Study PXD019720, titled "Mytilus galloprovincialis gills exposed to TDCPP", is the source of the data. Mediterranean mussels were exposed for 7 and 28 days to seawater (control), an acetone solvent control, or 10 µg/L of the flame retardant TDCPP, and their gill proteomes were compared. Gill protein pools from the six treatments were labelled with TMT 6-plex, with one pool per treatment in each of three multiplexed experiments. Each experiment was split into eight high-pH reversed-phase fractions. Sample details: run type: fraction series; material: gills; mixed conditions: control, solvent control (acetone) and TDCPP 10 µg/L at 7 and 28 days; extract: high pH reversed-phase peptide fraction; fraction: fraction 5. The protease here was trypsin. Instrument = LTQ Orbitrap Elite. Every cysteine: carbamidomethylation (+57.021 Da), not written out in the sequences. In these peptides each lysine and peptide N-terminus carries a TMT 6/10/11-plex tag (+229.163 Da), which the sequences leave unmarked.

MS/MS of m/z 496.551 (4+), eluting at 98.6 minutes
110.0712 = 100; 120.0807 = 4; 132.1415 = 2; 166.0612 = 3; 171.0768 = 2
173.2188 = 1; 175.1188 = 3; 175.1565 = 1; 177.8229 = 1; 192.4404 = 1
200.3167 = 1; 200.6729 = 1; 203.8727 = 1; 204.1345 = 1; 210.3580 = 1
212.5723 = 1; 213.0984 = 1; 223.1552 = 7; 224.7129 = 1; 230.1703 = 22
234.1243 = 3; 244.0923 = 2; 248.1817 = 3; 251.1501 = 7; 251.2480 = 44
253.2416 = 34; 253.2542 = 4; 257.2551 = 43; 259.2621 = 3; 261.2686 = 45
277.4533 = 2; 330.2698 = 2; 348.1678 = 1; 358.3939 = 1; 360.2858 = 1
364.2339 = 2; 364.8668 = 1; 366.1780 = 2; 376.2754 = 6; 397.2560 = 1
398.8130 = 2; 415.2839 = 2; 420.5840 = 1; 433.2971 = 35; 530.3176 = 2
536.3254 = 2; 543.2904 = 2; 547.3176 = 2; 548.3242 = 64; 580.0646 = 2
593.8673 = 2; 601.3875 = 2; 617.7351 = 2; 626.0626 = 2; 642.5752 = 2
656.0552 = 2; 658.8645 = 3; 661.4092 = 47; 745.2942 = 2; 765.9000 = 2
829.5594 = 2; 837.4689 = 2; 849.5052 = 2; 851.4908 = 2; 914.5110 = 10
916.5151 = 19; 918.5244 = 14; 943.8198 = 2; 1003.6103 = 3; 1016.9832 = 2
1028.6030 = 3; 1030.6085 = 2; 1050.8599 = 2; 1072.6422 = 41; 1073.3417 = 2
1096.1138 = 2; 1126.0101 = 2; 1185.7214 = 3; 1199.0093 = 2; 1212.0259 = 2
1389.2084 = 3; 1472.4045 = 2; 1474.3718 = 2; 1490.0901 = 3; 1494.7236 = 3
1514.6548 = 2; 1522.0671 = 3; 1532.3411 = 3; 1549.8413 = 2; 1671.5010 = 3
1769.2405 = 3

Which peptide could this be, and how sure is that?
1. KLEQDLHLDGK 0.99

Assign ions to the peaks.
110.0712,imm(H)
223.1552,int(LH-CO)
230.1703,intact tag
244.0923,int(QD)
251.1501,int(LH)
364.2339,int(LHL)
366.1780,int(DLH)
376.2754,y1
415.2839,b3(2+)
433.2971,y2
530.3176,y3-H2O
548.3242,y3
661.4092,y4
829.5594,b3
1072.6422,b5
1185.7214,b6

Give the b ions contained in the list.
b3, b5 and b6.

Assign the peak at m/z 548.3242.
Ion y3 is the peak at m/z 548.3242: the last 3 residues (DGK), charge 1+.